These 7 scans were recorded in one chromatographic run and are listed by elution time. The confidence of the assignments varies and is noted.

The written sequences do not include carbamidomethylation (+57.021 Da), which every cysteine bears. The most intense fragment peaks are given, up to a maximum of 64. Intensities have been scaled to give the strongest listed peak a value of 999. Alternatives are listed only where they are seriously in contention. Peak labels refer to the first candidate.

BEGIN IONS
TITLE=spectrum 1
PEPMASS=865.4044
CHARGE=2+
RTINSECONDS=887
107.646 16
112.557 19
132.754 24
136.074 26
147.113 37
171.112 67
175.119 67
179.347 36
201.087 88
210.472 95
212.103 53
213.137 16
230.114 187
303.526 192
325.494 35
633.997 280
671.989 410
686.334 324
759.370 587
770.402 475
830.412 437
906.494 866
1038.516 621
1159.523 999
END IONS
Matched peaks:
b2: 171.112
y1: 175.119
y8: 759.370
y9: 830.412
y12: 1159.523
Ranked matches: {"AVAEAEAEEAGAEAQAGR": 0.90}
Intensity explained: 36%; Observed mass: 1728.794 Da

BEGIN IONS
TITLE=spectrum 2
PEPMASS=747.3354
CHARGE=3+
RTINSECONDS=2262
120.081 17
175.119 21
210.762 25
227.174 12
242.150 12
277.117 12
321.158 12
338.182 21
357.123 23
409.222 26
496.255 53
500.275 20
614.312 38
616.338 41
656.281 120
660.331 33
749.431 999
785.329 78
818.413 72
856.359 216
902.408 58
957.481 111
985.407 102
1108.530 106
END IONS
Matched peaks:
immonium F: 120.081
y1: 175.119
b2: 227.174
int. VAA: 242.150
y2-NH3: 321.158
y2: 338.182
y3: 409.222
y4: 496.255
y5: 656.281
y6: 785.329
y7: 856.359
y8: 985.407
b11: 1108.530
Ranked matches: {"ILDSDEHGVAAFEAECSAYR": 0.99}
Intensity explained: 36%; Observed mass: 2238.984 Da

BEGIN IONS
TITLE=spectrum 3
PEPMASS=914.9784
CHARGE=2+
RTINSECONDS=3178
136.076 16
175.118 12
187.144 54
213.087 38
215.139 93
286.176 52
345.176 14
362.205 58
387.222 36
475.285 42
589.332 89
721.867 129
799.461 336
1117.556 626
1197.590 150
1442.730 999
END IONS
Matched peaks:
a2: 187.144
int. PD: 213.087
b2: 215.139
b3: 286.176
y4-NH3: 345.176
y4: 362.205
b4: 387.222
y5: 475.285
y6: 589.332
y14^2: 721.867
y8: 799.461
y11: 1117.556
y14: 1442.730
Ranked matches: {"TLATPDLGCTPINLGTGK": 0.90}
Intensity explained: 94%; Observed mass: 1827.942 Da

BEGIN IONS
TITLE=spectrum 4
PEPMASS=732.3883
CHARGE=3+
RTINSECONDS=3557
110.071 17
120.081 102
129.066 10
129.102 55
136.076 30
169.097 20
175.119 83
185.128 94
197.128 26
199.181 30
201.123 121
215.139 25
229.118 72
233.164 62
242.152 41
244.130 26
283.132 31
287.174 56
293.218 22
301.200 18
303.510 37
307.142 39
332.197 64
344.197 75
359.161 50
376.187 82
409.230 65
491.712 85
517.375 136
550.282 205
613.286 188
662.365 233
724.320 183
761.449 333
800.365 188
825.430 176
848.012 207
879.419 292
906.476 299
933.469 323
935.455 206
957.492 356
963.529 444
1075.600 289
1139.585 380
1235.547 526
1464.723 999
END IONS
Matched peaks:
immonium H: 110.071
y1: 175.119
b2: 201.123
y5^2: 307.142
y3: 409.230
y5: 613.286
y7: 825.430
b10: 957.492
y10-CH4SO: 1075.600
y10: 1139.585
Ranked matches: {"TVIDTAADLGVQSVVIGM[Oxidation]PHR": 0.90}
Intensity explained: 23%; Observed mass: 2194.143 Da

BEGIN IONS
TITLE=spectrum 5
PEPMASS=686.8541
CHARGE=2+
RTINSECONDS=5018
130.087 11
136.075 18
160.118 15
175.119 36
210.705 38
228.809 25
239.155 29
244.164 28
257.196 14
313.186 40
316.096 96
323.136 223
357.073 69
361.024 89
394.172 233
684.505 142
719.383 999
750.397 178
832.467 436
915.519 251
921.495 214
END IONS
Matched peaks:
y1: 175.119
b3: 323.136
b4: 394.172
y7: 719.383
y8: 832.467
Ranked matches: {"[Gln->pyro-Glu]-QPNAFLPFGVGSR": 0.90}
Intensity explained: 60%; Observed mass: 1371.694 Da

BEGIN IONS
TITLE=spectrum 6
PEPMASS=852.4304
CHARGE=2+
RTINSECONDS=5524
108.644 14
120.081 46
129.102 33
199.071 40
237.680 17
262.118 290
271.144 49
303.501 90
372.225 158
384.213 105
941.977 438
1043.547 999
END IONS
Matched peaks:
immonium F: 120.081
y1-H2O: 129.102
b2: 262.118
y4: 372.225
y10: 1043.547
Ranked matches: {"FNVWNPSTWSLGPAK": 0.60, "other": 0.40}
Observed mass: 1702.846 Da

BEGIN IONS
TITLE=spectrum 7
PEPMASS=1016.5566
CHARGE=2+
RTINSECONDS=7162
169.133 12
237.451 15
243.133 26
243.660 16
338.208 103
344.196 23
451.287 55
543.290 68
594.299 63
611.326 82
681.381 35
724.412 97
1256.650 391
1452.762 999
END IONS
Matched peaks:
int. IE: 243.133
b3: 338.208
int. PVF: 344.196
b4: 451.287
int. PVFAQ: 543.290
y6-NH3: 594.299
y6: 611.326
y7: 724.412
y11: 1256.650
y13: 1452.762
Ranked matches: {"[Gln->pyro-Glu]-QILIEPVFAQWIQAAHGK": 0.90}
Intensity explained: 96%; Observed mass: 2031.099 Da

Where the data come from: Sample source (organism): Chlamydomonas reinhardtii. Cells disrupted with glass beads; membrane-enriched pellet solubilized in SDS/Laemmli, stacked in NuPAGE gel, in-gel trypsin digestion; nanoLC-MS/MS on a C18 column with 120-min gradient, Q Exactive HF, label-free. Sample conditions: material: cells, membrane-enriched pellet; treatment: UV-B; time: 16 h; medium: High Salt Medium. The protease here was trypsin. MS/MS acquired on Q Exactive HF.